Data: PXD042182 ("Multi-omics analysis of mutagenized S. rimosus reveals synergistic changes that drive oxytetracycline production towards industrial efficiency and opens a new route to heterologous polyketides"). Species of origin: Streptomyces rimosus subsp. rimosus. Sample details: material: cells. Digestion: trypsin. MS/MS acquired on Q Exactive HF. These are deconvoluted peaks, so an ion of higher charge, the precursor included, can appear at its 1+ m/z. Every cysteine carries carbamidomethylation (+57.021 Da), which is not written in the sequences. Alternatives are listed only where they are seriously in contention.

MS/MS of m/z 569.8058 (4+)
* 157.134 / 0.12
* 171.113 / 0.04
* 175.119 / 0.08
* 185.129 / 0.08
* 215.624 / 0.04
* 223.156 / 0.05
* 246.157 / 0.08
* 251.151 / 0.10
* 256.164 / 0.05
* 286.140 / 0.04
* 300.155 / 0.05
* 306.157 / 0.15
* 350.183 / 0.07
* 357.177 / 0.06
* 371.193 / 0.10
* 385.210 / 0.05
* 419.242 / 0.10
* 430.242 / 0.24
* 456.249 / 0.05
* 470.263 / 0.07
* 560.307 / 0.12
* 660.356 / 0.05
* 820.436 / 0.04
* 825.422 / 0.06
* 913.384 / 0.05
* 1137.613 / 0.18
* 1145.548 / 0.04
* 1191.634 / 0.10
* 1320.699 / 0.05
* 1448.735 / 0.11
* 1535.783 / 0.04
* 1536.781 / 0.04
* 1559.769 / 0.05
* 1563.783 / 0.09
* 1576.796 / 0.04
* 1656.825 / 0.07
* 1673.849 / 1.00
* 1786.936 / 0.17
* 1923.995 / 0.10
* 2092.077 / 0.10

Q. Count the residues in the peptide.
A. Length: 21 residues.

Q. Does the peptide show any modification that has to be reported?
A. No, nothing to report.

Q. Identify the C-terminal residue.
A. Arginine, R.

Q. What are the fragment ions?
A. y15+ = 1673.85; y4+ = 430.24; y16+ = 1786.94; internal PAH = 306.16; a2+ = 157.13; y13+ = 1448.74; y19+ = 2092.08; y11+ = 1191.63; y17+ = 1924.00; internal PAHL = 419.24; internal HL = 251.15; y2+ = 246.16; b2+ = 185.13; y1+ = 175.12; y15-NH3+ = 1656.83; y12++ = 660.36; internal HL-CO = 223.16; y14-NH3+ = 1559.77; y4++ = 215.62; y14+ = 1576.80; y8+ = 820.44

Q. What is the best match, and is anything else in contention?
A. LAPAHLPQEQSQRPGHVPSAR (0.99)

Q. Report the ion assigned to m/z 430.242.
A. The m/z 430.242 peak is y4+, meaning the last 4 residues (PSAR), charge 1+.

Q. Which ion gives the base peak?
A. You are looking at y15+ at m/z 1673.849, which corresponds to the last 15 residues (PQEQSQRPGHVPSAR), charge 1+.